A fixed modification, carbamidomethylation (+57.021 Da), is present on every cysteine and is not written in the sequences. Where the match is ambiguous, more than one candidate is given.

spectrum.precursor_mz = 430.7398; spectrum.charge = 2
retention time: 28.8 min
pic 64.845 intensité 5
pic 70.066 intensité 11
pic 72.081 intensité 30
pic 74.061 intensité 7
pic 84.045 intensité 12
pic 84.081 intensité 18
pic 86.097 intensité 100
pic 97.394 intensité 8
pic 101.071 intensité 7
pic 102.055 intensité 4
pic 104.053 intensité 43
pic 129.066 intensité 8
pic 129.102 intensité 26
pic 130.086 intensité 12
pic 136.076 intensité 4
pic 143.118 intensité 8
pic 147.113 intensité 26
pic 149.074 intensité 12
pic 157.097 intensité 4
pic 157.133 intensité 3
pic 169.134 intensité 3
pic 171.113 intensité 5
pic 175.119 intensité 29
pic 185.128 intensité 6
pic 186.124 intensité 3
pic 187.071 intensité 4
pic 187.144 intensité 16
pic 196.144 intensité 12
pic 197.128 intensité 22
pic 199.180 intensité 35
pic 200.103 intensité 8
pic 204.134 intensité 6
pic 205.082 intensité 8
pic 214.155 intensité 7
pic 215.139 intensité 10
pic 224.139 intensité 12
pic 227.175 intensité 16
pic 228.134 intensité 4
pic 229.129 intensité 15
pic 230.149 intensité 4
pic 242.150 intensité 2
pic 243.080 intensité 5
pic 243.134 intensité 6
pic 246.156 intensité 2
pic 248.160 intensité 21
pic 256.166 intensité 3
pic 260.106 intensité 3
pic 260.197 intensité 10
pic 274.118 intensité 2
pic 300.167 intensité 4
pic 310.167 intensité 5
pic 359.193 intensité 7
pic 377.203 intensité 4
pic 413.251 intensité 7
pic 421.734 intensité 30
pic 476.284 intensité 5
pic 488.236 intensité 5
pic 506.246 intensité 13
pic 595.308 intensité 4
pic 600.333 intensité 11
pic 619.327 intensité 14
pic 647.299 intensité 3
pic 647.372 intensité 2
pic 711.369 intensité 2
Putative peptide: QLLEETK
Certainty: low
Could also be: QILEETK (low)
These differ only by I and L, which have the same mass.
Measured neutral mass: 859.465 Da
Explained peaks (top candidate):
- 74.06: imm. T
- 84.05: imm. E-H2O
- 84.08: imm. K-NH3
- 86.10: imm. L/I
- 101.07: a(1)
- 102.06: imm. E
- 129.10: y(1)-H2O
- 130.09: y(1)-NH3
- 147.11: y(1)
- 214.16: a(2)
- 224.14: b(2)-H2O
- 230.15: y(2)-H2O
- 242.15: b(2)
- 248.16: y(2)
- 310.17: y(5)++
- 359.19: y(3)-H2O
- 377.20: y(3)
- 421.73: parent-H2O++
- 488.24: y(4)-H2O
- 506.25: y(4)
- 595.31: b(5)-H2O
- 619.33: y(5)

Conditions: Sample origin: Porites lobata. Recorded for this sample: material: coral fragment; extract: host S9 post-mitochondrial protein fraction, tryptic digest. Protein cleavage by trypsin. How were the spectra acquired? On Q Exactive, using HCD.